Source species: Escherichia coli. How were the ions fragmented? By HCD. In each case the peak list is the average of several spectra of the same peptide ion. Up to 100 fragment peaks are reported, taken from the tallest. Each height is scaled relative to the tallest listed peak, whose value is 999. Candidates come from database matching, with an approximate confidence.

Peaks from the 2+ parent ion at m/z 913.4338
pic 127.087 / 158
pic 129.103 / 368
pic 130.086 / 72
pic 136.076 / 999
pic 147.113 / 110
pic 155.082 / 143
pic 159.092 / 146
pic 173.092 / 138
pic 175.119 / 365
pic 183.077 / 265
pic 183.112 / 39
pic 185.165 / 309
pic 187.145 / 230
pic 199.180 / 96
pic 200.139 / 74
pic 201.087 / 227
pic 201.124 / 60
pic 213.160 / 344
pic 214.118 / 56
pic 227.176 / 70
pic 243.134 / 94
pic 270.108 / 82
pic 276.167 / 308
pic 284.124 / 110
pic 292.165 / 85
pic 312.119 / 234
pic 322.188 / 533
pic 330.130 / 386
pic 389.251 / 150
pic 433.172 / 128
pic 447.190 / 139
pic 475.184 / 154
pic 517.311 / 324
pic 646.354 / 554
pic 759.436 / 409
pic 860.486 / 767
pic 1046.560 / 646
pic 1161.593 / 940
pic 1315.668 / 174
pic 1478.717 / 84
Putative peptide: EAEYK[Carboxy]DWTIEQITR
Match confidence: very strong
Mods: carboxylation on K5
Theoretical neutral mass: 1824.8530 Da
Matched intensity: 69%
Bond coverage: 11 of 13
Source protein: Tryptophanase (tnaA, P0A853)
Protein positions: 242-255
Protein's organism: Escherichia coli
Order taken from the database: E1-A2, Y4-K5
Fragment assignments:
- 136.076: imm Y
- 159.092: imm W
- 173.092: a2
- 175.119: y1
- 183.077: b2-18
- 201.087: b2
- 243.134: internal-IE
- 276.167: y2
- 312.119: b3-18
- 330.130: b3
- 389.251: y3
- 475.184: b4-18
- 517.311: y4
- 646.354: y5
- 759.436: y6
- 860.486: y7
- 1046.560: y8
- 1161.593: y9
- 1315.668: y10-18